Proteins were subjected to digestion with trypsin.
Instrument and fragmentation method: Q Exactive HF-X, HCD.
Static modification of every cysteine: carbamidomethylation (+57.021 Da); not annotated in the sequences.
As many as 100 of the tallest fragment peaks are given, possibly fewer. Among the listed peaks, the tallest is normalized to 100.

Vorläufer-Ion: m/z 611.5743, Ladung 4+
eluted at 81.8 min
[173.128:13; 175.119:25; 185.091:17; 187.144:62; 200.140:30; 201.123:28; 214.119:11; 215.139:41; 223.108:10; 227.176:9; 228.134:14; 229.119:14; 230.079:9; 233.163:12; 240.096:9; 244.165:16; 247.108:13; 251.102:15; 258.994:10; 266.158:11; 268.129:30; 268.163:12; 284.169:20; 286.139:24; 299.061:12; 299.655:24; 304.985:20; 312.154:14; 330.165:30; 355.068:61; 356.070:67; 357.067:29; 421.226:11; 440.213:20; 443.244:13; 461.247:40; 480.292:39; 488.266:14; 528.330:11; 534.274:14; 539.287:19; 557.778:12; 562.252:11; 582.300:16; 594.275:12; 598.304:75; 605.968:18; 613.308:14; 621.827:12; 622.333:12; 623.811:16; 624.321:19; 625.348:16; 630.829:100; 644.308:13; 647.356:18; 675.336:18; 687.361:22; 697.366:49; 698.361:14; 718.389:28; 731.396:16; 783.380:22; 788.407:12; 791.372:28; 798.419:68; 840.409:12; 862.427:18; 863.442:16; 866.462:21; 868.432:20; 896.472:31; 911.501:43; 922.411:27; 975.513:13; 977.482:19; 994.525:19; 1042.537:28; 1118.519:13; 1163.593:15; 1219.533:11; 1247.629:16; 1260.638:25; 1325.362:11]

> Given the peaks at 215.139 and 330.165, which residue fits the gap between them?
Peak-to-peak difference 115.026; matches aspartate (D), residue mass 115.027.

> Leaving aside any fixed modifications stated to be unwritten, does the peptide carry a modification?
No reportable modification.

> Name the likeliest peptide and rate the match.
- ITDLISYYTLPSTIMNHPVHK 99%

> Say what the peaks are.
[(630.829, "y11++"), (187.144, "a2"), (215.139, "b2"), (480.292, "y4"), (330.165, "b3"), (268.129, "int(PST-H2O)"), (1260.638, "y11"), (286.139, "int(PST)"), (687.361, "y12++"), (284.169, "y2"), (862.427, "y7"), (582.300, "y10++"), (731.396, "y6"), (625.348, "b6-H2O"), (1163.593, "y10"), (312.154, "b3-H2O"), (488.266, "y8++"), (644.308, "int(PSTIMN)"), (443.244, "b4"), (975.513, "y8"), (622.333, "y11-H2O++ iso1"), (788.407, "b7-H2O"), (621.827, "y11-H2O++"), (266.158, "y2-H2O")]

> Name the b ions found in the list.
b2, b3 and b4.

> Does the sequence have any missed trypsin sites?
Missed cleavages: none.

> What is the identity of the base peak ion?
For m/z 630.829, the assignment is y11++: the last 11 residues (PSTIMNHPVHK), charge 2+.